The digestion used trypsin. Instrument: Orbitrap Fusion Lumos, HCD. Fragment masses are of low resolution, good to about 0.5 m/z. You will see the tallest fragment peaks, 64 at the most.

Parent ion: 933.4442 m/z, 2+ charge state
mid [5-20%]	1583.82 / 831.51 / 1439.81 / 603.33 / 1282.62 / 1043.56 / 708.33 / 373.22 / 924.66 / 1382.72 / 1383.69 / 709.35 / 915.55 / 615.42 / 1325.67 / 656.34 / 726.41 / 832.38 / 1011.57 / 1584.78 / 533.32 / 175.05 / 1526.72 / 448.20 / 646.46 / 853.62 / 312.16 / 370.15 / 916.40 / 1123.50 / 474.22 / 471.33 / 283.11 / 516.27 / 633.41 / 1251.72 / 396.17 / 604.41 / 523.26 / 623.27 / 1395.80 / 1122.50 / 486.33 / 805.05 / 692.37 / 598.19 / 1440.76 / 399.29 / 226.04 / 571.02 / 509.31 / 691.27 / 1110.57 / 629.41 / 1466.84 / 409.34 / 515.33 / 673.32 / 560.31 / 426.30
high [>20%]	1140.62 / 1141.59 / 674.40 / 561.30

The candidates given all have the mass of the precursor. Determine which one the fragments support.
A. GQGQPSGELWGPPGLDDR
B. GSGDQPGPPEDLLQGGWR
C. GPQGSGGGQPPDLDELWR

Option C. Number of matched b and y ions: 2 for A, 2 for B and 15 for C.

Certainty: 99%
Explained peaks: y1 (175.05) | b3 (283.11) | a4 (312.16) | a5 (399.29) | b5-H2O (409.34) | y3 (474.22) | b7-H2O (523.26) | y9++ (571.02) | b8 (598.19) | y4 (603.33) | y4 13C (604.41) | b9-H2O (708.33) | b9 (726.41) | y6 (831.51) | y6 13C (832.38) | p-H2O++ (924.66) | y8 (1043.56) | y9-H2O (1122.50) | y9-NH3 (1123.50) | y9 (1140.62) | y9 13C (1141.59) | y10-NH3 (1251.72) | y11 (1325.67) | y12 (1382.72) | y12 13C (1383.69) | y13 (1439.81) | y13 13C (1440.76) | y14 (1526.72) | y15 (1583.82) | y15 13C (1584.78)